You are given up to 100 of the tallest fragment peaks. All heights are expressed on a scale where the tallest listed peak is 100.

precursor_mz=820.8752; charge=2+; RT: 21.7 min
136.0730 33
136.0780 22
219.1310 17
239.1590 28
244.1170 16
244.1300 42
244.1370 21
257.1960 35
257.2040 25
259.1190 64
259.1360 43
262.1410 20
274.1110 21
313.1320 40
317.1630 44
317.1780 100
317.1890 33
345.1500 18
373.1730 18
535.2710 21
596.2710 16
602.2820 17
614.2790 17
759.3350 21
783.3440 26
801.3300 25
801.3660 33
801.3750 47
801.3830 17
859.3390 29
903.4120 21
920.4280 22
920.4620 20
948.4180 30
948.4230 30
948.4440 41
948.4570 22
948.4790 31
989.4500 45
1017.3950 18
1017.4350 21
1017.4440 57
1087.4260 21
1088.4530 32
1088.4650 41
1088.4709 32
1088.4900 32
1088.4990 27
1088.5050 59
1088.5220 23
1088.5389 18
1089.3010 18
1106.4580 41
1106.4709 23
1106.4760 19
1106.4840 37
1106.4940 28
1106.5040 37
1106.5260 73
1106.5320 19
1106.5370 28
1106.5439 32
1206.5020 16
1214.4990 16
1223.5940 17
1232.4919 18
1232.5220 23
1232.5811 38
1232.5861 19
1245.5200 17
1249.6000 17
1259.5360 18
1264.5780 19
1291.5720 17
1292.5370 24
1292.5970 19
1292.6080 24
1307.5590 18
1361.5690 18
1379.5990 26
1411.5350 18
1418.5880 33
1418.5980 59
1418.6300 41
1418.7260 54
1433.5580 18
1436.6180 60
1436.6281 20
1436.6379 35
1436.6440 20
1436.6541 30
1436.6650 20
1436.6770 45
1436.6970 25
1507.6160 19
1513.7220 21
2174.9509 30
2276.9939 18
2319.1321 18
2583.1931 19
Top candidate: VTEYHGNFSAWSGVS
Estimated probability: 0.90
Molecular formula: C74H101N19O24 | Calculated monoisotopic mass: 1639.7267 Da | Precursor error: +5.6 ppm | Backbone bonds with an ion: 6 of 14 | Protein: Cytokine receptor common subunit gamma (IL2RG, P31785) | Position in protein: 300-314 | Organism: Homo sapiens | Observed mass: 1639.736 Da | Order taken from the database: V1-N7, S9-A10, V14-S15
Assigned peaks: y3 +GVS 262.1410; y5 +WS 535.2710; b7 801.3660; b8 +F 948.4230; b10 +SA 1106.4940; b11 +W 1292.5970; b12 +S 1379.5990; b13 +G 1436.6180; y3-H2O 244.1300; b7-H2O 783.3440; b9-H2O 1017.4440; b10-H2O 1088.4709; b12-H2O 1361.5690; b13-H2O 1418.5980; b14-H2O++ 759.3350; a8 920.4280; a11 1264.5780; immonium Y 136.0780

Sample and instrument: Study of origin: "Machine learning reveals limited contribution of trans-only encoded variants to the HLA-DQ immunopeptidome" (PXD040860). Species of origin: Homo sapiens. HLA-DQ-bound peptides were purified with an HLA-DQ-specific antibody from 16 HLA-homozygous B lymphoblastoid cell lines covering 14 frequent HLA-DQ molecules. The data were used to train and evaluate a peptide presentation predictor and to test whether trans-only HLA-DQ alpha/beta variants contribute to the HLA-DQ immunopeptidome. Each cell line's eluate was fractionated by reversed-phase HPLC, and each fraction was run separately. The sample: run type: fraction series; strain: IHW09075; material: HLA-homozygous B lymphoblastoid cells; medium: RPMI with 15% fetal bovine serum and sodium pyruvate; extract: HLA-DQ-bound peptides (SPVL3 antibody affinity eluate); fraction: RP-HPLC fraction 22. Keep in mind that nobody digested this sample with a protease before measuring it. The instrument was TripleTOF 5600.